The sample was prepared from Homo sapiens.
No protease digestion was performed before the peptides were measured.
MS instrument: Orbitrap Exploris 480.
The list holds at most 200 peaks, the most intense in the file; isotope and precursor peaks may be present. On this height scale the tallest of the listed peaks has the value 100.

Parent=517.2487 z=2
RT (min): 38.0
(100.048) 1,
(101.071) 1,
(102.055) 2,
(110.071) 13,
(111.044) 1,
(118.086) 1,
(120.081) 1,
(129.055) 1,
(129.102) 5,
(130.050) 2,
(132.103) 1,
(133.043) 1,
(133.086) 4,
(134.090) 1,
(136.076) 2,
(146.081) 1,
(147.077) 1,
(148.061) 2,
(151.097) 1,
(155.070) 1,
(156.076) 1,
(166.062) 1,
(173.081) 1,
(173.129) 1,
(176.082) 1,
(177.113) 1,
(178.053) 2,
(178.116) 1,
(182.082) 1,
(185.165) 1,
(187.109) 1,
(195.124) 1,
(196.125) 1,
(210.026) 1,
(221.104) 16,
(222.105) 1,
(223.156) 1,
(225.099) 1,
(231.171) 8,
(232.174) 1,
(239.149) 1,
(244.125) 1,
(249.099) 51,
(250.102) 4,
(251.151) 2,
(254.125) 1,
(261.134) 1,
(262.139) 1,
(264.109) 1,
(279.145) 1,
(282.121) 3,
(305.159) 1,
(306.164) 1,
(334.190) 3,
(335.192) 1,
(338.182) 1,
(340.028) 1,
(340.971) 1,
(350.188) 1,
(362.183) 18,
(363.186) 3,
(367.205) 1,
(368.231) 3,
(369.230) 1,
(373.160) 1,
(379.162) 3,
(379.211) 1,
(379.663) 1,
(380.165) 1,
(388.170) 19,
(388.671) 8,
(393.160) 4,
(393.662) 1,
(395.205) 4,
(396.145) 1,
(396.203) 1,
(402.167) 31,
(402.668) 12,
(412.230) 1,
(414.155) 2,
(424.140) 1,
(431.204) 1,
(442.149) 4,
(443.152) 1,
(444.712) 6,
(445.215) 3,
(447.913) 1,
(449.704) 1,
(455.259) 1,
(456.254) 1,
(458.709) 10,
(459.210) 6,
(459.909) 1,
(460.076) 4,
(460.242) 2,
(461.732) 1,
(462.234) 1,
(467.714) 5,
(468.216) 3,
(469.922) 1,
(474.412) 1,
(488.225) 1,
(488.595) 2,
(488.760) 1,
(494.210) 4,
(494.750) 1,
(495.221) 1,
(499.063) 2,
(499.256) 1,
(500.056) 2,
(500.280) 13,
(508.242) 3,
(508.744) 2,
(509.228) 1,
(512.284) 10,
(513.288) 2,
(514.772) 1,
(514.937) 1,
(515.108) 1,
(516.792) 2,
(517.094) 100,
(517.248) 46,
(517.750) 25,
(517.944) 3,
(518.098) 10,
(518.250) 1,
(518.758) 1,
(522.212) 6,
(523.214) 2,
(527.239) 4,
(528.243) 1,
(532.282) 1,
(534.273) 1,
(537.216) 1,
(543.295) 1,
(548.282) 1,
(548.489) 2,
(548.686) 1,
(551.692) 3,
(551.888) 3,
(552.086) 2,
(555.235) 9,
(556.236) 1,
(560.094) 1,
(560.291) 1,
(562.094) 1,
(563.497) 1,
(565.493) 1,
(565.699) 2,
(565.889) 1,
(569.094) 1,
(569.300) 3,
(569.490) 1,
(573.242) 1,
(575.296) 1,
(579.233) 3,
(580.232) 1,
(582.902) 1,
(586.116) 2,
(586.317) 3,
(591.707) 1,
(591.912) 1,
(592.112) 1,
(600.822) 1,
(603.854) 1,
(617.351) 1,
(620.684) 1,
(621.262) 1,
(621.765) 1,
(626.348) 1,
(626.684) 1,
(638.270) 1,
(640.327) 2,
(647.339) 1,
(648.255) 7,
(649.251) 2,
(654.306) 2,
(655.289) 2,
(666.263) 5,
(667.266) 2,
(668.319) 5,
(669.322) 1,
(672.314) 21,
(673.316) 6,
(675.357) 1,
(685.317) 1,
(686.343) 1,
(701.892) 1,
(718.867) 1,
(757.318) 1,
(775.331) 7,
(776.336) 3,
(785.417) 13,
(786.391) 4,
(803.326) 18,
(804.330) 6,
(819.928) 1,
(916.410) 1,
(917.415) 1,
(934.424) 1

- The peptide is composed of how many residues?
  A total of 9 residues.

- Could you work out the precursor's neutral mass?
  1032.483 Da; that is (m/z − 1.00728) times 2.

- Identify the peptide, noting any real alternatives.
  (pyro)-QHLC(cam)GSHLV
Est. probability: 99%

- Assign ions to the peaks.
  b2	249.099
prec(2+)	517.248
b7(2+)	402.167
prec(2+) isotope	517.750
y6	672.314
b7	803.326
b3	362.183
a2	221.104
immonium H	110.071
b7(2+) isotope	402.668
b8(2+)	458.709
y5	512.284
y2	231.171
b6-H2O	648.255
a7	775.331
b8(2+) isotope	459.210
b7 isotope	804.330
y6 isotope	673.316
b4	522.212
b6	666.263
b2 isotope	250.102
b7-H2O(2+)	393.160
internal-C(cam)GSH	442.149
internal-GSHL	395.205
y3	368.231
internal-GSH	282.121
prec-H2O(2+)	508.242
b3 isotope	363.186
b5	579.233
a7 isotope	776.336
a3	334.190
y5 isotope	513.288
internal-HL	251.151
prec-H2O(2+) isotope	508.744
y6-H2O	654.306
b4 isotope	523.214
b6 isotope	667.266
a6	638.270
y4	455.259
b7-H2O(2+) isotope	393.662
y8(2+)	461.732
immonium C(cam)	133.043
y1	118.086
b8	916.410
internal-SH	225.099
prec(2+) 2nd isotope	518.250
internal-GSH-H2O	264.109
a2 isotope	222.105
y3 isotope	369.230
b5 isotope	580.232
y2 isotope	232.174
y8(2+) isotope	462.234
a3 isotope	335.192
b8-H2O(2+)	449.704
internal-C(cam)GSH isotope	443.152
internal-SHL	338.182
internal-HL-CO	223.156
immonium Q	101.071
b8 isotope	917.415

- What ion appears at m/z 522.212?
  The m/z 522.212 peak is b4, meaning the first 4 residues (QHLC), charge 1+.

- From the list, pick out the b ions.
  b2, b3, b4, b5, b6, b7 and b8.

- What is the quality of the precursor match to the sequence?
  The m/z calculates to 517.2478, so the error is +1.7 ppm.

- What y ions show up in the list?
  y1, y2, y3, y4, y5, y6 and y8.